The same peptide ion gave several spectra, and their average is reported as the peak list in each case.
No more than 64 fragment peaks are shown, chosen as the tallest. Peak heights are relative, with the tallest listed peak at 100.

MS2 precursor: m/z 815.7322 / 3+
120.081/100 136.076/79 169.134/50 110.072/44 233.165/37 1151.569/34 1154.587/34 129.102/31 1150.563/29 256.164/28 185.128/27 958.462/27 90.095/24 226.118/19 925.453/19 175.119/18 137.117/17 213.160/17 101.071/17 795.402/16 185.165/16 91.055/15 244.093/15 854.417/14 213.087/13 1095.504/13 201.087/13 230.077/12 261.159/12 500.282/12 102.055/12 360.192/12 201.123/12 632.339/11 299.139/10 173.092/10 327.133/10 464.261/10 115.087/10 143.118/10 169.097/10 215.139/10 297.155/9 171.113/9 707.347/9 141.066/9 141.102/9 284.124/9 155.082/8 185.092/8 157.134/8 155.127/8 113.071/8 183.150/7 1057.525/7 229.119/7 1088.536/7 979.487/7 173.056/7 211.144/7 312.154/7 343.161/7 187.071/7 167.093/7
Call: AEQ(deam)Q(deam)LDK(deam)DSAIVPVYYYVNAR
Match probability: 45%
Fragment assignments:
ion	m/z
imm(E)	102.055
imm(Y)	136.076
a2	173.092
y1	175.119
b2	201.087
y3-NH3	343.161
y3	360.192

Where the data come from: Source species: Escherichia coli. The method of fragmentation was HCD.